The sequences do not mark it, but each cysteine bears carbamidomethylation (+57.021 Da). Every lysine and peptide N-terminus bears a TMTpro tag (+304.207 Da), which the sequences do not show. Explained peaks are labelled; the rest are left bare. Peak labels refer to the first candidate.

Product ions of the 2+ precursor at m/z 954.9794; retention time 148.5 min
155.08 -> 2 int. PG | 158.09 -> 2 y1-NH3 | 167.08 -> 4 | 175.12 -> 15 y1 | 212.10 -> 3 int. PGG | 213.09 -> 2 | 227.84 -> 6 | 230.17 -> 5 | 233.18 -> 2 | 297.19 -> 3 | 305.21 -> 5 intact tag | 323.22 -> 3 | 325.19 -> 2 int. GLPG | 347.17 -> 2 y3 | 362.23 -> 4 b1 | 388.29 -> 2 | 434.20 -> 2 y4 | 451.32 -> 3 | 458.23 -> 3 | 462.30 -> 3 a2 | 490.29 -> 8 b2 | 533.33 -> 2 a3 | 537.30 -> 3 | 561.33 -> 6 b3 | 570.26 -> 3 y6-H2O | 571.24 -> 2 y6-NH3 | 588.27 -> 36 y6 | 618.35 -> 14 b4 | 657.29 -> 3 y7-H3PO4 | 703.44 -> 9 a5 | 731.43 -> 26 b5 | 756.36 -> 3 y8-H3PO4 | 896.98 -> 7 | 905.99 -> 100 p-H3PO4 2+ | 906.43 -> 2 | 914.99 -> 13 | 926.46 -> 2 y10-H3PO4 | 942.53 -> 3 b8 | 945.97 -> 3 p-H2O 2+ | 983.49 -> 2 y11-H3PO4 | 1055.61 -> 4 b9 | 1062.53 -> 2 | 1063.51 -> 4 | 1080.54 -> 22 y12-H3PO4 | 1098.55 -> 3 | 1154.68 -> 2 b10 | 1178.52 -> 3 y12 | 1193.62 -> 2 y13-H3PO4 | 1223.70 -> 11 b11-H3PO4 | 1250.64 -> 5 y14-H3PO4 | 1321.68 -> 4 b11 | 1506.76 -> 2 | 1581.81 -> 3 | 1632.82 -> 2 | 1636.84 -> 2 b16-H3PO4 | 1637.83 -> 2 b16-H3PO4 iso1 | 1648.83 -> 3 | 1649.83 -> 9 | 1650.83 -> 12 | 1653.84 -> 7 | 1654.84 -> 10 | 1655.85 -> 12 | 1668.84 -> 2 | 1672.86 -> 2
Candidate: GQAGLPGGLVS(+79.97)PGSGDR
P(correct): 99%
Calculated mass: 1907.9427 Da
Precursor error: +0.8 ppm
From protein: Junctional cadherin 5-associated protein (JCAD, Q9P266)

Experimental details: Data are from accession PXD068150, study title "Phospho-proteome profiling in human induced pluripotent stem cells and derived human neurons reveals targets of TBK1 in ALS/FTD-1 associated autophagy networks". The sample was taken from Homo sapiens. Recorded for this sample: method: TMTpro 18-plex, Orbitrap HCD MS2. The enzyme used for digestion was trypsin. These are HCD spectra.